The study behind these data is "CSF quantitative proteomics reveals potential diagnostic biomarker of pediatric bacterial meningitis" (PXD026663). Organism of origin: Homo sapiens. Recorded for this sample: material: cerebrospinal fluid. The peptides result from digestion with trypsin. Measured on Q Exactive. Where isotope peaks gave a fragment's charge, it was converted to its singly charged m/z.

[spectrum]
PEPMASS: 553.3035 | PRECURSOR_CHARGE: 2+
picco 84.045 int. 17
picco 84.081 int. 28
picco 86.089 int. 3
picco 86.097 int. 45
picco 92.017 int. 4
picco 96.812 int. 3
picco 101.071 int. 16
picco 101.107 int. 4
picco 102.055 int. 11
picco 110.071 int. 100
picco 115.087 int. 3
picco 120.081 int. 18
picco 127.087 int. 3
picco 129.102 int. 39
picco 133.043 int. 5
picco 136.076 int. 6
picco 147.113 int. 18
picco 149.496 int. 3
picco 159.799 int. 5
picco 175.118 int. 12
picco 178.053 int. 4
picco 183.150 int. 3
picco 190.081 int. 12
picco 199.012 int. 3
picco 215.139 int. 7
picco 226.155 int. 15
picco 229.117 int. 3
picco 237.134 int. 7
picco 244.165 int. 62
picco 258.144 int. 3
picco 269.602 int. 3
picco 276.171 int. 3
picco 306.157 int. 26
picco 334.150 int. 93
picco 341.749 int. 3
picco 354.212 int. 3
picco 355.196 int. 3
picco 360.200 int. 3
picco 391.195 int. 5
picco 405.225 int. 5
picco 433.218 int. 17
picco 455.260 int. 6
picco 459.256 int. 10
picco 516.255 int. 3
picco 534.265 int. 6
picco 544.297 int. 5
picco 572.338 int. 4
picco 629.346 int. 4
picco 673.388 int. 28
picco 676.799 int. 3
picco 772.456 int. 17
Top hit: VN(-nh3)HVTLSQPK (75%)
Measured neutral mass: 1104.592 Da
Identified fragments: 110.071 immonium H, 334.150 b3, 244.165 y2, 86.097 immonium L/I, 129.102 y1-H2O, 84.081 immonium K-NH3, 673.388 y6, 306.157 a3, 147.113 y1, 772.456 y7, 433.218 b4, 84.045 immonium Q-NH3, 101.071 immonium Q, 226.155 y2-H2O, 459.256 y4, 237.134 int. HV, 215.139 int. TL, 534.265 b5, 455.260 y8++, 544.297 parent-H2O++, 405.225 a4, 629.346 b6-H2O, 101.107 immonium K, 572.338 y5, 355.196 y3-NH3, 354.212 y3-H2O, 516.255 b5-H2O